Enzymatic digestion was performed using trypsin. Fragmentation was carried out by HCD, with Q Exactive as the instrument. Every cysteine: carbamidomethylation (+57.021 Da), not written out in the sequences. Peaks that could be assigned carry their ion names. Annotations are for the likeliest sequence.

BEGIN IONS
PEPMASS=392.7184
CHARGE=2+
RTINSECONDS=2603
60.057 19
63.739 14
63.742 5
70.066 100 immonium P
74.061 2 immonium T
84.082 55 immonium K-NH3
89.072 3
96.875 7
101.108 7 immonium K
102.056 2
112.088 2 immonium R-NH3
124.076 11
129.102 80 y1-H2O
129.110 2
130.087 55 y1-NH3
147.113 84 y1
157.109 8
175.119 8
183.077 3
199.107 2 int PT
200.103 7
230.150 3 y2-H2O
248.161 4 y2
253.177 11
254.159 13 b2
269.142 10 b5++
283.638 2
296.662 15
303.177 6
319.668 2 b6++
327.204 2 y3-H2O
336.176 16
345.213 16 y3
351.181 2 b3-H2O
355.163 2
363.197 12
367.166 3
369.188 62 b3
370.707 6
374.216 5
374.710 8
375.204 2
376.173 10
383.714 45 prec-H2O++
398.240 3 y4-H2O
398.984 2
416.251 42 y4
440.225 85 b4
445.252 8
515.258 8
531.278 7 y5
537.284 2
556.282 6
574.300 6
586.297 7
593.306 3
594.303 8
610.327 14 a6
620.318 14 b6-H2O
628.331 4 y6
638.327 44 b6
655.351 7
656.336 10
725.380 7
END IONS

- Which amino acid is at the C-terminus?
  Lysine (K)

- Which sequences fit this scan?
  RPDAPTK
Match confidence: firm

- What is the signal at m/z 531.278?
  What appears at m/z 531.278 is y5, namely the last 5 residues (DAPTK), charge 1+.